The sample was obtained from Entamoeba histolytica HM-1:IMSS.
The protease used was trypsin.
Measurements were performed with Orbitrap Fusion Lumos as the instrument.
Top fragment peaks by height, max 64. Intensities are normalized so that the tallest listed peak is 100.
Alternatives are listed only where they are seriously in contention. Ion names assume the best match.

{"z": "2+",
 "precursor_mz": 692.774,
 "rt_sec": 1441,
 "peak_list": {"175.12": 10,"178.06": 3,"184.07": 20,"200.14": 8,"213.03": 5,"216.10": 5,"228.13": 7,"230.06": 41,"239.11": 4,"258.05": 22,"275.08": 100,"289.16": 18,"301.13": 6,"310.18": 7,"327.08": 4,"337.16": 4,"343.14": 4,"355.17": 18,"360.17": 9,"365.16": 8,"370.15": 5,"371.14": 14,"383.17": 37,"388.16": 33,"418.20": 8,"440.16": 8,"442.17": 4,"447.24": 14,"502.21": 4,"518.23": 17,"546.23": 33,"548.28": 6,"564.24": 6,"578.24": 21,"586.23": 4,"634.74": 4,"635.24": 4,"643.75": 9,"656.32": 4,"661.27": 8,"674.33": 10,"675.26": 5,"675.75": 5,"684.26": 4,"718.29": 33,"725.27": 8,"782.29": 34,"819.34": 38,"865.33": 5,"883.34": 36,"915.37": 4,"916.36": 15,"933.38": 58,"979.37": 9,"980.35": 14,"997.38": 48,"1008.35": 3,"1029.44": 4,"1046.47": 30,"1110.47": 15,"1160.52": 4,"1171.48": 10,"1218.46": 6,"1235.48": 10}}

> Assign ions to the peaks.
y1+ +R 175.12; y2+ +N 289.16; y3+ +E 418.20; y4+ +C(+57.02) 578.24; y5+ +M(+15.99) 725.27; y6+ +G 782.29; y7+ +T 883.34; y7++ 442.17; y8+ +N 997.38; y9+ +L 1110.47; b2+ +C(+57.02)N 275.08; b3+ +L 388.16; b4+ +N 502.21; y5-CH4SO+ 661.27; y6-CH4SO+ 718.29; y7-CH4SO+ 819.34; y7-H2O+ 865.33; y8-CH4SO+ 933.38; y8-H2O+ 979.37; y8-NH3+ 980.35; y9-CH4SO+ 1046.47; b2-NH3+ 258.05; b3-H2O+ 370.15; b3-NH3+ 371.14; b5-NH3+ 586.23; a3+ 360.17; precursor-NH3++ 684.26; internal NL-CO 200.14; internal NT 216.10; internal NL 228.13

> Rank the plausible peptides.
C(+57.02)NLNTGM(+15.99)C(+57.02)ENR (99%)

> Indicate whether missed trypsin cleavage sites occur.
None.

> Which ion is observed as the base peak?
m/z 275.08 represents b2+, namely the first 2 residues (CN), charge 1+.

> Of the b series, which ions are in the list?
b2, b3 and b4.